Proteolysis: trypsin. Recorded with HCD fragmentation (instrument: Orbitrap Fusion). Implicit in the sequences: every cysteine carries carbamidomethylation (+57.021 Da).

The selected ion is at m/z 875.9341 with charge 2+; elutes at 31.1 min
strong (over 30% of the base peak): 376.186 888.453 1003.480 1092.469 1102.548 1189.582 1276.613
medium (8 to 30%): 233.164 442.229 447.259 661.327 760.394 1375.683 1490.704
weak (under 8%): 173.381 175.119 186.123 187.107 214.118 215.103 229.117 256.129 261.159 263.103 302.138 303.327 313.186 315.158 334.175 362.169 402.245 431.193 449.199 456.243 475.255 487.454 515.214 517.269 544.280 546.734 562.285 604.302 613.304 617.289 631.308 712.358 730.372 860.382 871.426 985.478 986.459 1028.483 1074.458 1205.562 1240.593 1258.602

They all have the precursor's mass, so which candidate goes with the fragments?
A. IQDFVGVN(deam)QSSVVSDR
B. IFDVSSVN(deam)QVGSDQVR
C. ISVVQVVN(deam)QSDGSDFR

Option B, IFDVSSVN(deam)QVGSDQVR. For the b and y ions, the match counts are 1 for A, 17 for B and 1 for C.

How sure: 0.98
Marked peaks:
- y1+, 175.119
- y3+, 402.245
- y4+, 517.269
- y5+, 604.302
- y6+, 661.327
- y7+, 760.394
- y8+, 888.453
- y9+, 1003.480
- y10+, 1102.548
- y11+, 1189.582
- y12+, 1276.613
- y13+, 1375.683
- y14+, 1490.704
- b2+, 261.159
- b3+, 376.186
- b4+, 475.255
- b5+, 562.285
- y8-NH3+, 871.426
- y9-H2O+, 985.478
- y9-NH3+, 986.459
- y12-H2O+, 1258.602
- b5-H2O+, 544.280
- b6-H2O+, 631.308
- b7-H2O+, 730.372
- a2+, 233.164
- a4+, 447.259
- internal-VS, 187.107
- internal-DV, 215.103
- internal-FD, 263.103
- internal-FDV, 362.169
- internal-VN(deam)QV, 442.229